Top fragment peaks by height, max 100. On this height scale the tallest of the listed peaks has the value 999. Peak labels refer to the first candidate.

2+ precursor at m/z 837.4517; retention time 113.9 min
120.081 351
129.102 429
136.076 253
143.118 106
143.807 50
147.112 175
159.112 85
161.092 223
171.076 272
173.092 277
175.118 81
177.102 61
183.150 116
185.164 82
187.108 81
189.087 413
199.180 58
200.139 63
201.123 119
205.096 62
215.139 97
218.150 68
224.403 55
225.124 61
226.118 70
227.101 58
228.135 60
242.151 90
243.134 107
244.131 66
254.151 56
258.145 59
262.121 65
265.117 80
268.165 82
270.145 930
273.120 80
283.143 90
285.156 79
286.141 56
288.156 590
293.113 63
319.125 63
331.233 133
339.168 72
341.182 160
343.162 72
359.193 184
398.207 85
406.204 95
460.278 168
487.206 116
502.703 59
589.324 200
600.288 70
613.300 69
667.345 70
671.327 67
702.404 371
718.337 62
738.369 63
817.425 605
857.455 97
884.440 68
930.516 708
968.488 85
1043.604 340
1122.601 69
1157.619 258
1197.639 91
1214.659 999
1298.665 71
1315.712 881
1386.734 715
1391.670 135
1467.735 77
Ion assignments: 129.102 -> y(1)-H2O | 147.112 -> y(1) | 159.112 -> int. SV-CO | 161.092 -> a(2) | 171.076 -> b(2)-H2O | 173.092 -> int. AT | 187.108 -> int. SV | 189.087 -> b(2) | 200.139 -> y(2)-H2O | 201.123 -> y(2)-NH3 | 215.139 -> int. LE-CO | 218.150 -> y(2) | 225.124 -> int. LE-H2O | 228.135 -> int. NL | 243.134 -> int. LE | 258.145 -> int. SVA | 270.145 -> b(3)-H2O | 273.120 -> int. TGN | 285.156 -> int. GNL | 288.156 -> b(3) | 331.233 -> y(3) | 341.182 -> b(4)-H2O | 359.193 -> b(4) | 460.278 -> y(4) | 487.206 -> int. DLEE | 589.324 -> y(5) | 613.300 -> b(7)-H2O | 702.404 -> y(6) | 817.425 -> y(7) | 930.516 -> y(8) | 1043.604 -> y(9) | 1197.639 -> y(11)-NH3 | 1214.659 -> y(11) | 1298.665 -> y(12)-NH3 | 1315.712 -> y(12) | 1386.734 -> y(13)
Hits:
#1 TSVATGNLLDLEELAK - 99%
Molecular formula: C72H124N18O27; Monoisotopic mass: 1672.8883 Da; Share of listed intensity explained: 74%; Source protein: Low density lipoprotein receptor adapter protein 1 (Ldlrap1, D3ZAR1); Location: 203-218; Protein's organism: Rattus norvegicus; Precursor neutral mass: 1672.889 Da

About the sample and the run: This one is from Rattus norvegicus. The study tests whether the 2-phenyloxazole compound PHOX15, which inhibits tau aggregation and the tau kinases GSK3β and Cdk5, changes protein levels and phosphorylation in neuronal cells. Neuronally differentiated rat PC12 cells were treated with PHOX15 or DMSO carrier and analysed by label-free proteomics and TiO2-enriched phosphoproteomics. Proteolytic enzyme: trypsin. Instrument: Q Exactive.